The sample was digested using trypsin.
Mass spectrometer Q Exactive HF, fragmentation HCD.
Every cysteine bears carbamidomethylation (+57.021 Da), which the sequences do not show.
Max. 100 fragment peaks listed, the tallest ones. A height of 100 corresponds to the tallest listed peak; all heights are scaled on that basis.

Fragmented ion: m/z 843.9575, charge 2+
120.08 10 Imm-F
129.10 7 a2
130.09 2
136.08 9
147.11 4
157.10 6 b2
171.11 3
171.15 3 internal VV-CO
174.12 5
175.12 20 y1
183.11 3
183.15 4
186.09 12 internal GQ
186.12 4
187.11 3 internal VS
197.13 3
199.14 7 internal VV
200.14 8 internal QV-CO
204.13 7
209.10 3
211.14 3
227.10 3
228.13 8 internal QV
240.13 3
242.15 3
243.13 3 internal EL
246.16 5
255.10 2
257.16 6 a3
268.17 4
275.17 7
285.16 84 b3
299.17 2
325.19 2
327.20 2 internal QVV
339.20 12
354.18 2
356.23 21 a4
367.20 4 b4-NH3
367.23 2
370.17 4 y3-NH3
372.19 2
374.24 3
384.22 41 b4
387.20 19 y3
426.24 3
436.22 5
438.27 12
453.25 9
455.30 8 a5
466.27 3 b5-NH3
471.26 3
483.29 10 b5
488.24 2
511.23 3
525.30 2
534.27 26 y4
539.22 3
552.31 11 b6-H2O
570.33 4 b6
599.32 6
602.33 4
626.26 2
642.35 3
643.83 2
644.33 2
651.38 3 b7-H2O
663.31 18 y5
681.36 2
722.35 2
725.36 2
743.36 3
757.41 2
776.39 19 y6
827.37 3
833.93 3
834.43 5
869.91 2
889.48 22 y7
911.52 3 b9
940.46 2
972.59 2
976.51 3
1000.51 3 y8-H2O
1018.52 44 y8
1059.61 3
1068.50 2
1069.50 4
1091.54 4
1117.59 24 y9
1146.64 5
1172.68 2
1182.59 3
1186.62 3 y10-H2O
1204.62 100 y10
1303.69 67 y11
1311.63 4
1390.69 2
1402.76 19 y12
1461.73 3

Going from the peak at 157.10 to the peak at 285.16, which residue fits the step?
The gap amounts to 128.06; the matching residue is glutamine (Q) at residue mass 128.06.

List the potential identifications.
{"VGQVVSVELIEFPDR": "high, 99%"}

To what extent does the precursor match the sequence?
Compared with the calculated m/z (843.9567), the error amounts to +1.0 ppm.